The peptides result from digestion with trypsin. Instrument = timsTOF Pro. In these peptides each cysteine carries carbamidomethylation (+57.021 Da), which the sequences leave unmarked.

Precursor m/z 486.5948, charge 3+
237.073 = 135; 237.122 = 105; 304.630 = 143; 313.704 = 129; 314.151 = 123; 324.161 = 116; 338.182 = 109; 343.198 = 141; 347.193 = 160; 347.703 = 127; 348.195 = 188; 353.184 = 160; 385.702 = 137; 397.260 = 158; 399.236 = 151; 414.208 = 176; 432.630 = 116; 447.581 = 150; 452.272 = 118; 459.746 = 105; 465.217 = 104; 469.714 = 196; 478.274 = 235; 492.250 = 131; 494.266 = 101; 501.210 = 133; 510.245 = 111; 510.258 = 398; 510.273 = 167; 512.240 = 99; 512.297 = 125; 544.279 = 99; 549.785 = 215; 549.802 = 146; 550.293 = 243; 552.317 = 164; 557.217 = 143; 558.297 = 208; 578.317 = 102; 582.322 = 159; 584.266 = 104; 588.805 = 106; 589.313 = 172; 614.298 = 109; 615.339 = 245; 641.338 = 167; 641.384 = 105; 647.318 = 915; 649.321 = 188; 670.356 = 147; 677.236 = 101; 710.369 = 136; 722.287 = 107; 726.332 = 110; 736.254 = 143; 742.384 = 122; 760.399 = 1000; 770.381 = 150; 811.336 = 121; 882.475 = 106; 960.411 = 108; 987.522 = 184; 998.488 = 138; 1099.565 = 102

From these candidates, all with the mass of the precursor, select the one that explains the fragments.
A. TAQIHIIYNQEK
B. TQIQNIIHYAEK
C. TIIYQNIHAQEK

Pick B, TQIQNIIHYAEK.

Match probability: 0.98
Identified fragments: 324.161 [y5 2+]; 343.198 [b3]; 347.193 [y3]; 478.274 [NIIH internal]; 492.250 [y4-H2O]; 494.266 [y8 2+]; 501.210 [HYAE internal]; 510.258 [y4]; 549.785 [y9-NH3 2+]; 558.297 [y9 2+]; 647.318 [y5]; 670.356 [y11-NH3 2+]; 742.384 [y6-H2O]; 760.399 [y6]; 987.522 [y8]